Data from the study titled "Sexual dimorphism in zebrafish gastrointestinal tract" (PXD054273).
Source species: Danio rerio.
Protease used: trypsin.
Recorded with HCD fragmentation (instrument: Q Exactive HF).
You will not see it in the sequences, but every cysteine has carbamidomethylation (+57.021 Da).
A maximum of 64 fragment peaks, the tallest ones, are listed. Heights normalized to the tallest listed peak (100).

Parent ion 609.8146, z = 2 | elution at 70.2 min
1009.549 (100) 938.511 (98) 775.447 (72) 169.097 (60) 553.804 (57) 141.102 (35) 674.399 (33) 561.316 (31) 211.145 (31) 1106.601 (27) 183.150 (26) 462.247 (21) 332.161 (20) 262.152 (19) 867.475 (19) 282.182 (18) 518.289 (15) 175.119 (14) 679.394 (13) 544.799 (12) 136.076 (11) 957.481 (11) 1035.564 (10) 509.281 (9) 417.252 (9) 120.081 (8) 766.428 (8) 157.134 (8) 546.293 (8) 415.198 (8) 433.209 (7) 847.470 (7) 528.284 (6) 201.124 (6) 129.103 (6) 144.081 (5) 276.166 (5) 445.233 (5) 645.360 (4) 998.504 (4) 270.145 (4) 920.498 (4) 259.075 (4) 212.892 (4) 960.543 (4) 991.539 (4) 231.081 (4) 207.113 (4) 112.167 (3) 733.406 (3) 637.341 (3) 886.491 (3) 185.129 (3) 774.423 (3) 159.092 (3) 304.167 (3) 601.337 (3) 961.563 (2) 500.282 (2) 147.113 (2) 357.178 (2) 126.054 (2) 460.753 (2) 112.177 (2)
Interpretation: no reliable match